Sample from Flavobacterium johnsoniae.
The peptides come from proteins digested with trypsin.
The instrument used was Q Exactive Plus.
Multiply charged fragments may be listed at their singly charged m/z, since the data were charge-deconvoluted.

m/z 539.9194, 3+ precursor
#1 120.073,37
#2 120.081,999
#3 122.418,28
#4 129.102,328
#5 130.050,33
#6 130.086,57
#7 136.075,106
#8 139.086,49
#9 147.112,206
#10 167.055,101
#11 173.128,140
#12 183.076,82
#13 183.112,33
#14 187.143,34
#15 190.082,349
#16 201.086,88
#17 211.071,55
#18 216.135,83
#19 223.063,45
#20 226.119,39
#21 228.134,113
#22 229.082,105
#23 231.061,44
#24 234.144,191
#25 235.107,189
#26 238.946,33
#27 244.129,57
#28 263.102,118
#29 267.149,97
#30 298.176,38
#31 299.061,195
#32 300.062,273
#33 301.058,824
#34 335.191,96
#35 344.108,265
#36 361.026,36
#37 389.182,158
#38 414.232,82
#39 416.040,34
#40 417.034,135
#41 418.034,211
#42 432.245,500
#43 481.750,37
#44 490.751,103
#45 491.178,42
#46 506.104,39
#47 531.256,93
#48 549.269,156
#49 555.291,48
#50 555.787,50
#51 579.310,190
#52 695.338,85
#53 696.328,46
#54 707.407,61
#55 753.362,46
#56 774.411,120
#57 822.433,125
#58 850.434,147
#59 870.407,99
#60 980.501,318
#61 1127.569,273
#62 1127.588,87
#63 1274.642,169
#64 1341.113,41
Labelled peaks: imm F at 120.081; y1-18 at 129.102; y1-17 at 130.086; y1 at 147.112; a2 at 201.086; b2-18 at 211.071; y2-18 at 216.135; b2 at 229.082; int(DD) at 231.061; y2 at 234.144; int(DF-28) at 235.107; int(DK) at 244.129; int(DF) at 263.102; y3 at 335.191; b3 at 344.108; y4-18 at 414.232; y4 at 432.245; y9-18^2 at 481.750; y9^2 at 490.751; b4 at 491.178; y10-18^2 at 555.291; y5 at 579.310; y12^2 at 695.338; y6 at 707.407; y7 at 822.433; y9 at 980.501; y10 at 1127.569; y11 at 1274.642
Hits: {"(+42.01)-ADDFFGTDKFPTSK": 0.85}
Theoretical neutral mass: 1616.7359 Da; Error: +0.3 ppm; Share of listed intensity explained: 54%; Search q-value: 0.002; Precursor neutral mass: 1616.736 Da